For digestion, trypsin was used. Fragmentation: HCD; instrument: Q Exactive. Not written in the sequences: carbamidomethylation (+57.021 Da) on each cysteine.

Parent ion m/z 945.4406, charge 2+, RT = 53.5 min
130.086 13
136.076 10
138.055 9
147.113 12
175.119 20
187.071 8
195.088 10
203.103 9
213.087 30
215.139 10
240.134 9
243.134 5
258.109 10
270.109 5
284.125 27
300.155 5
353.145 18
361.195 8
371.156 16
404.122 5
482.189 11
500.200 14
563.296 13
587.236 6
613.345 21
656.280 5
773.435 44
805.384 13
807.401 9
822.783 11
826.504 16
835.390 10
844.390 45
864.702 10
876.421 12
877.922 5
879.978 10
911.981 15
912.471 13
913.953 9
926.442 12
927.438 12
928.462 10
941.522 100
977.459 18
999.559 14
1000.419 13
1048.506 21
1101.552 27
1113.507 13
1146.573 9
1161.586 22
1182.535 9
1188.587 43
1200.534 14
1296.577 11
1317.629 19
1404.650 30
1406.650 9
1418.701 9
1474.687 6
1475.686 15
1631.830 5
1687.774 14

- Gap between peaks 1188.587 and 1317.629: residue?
  The observed gap, 129.042, agrees with the residue mass of glutamate (E), 129.043.

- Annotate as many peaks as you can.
  175.119: y1 +R
361.195: y2 +W
563.296: y4 +TT
773.435: y6 +PL
941.522: y8 +PA
1101.552: y9 +C
1188.587: y10 +S
1317.629: y11 +E
1404.650: y12 +S
1475.686: y13 +A
1687.774: y15 +PD
844.390: y15²⁺
203.103: b2 +TT
300.155: b3 +P
835.390: y15-H2O²⁺
187.071: int(DA)
213.087: int(PD)
215.139: int(LT)
284.125: int(PDA)
371.156: int(PDAS)
500.200: int(PDASE)

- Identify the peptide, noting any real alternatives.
  TTPDASESCPAPLTTWR
Estimated confidence: firm, 99%

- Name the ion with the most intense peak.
  That peak, m/z 941.522, is y8: the last 8 residues (PAPLTTWR), charge 1+.

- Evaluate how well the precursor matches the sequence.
  The calculated m/z equals 945.4385; accordingly, the error equals +2.2 ppm.

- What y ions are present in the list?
  y1, y2, y4, y6, y8, y9, y10, y11, y12, y13 and y15.

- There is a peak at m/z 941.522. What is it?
  The peak at m/z 941.522 comes from y8, that is, the last 8 residues (PAPLTTWR), charge 1+.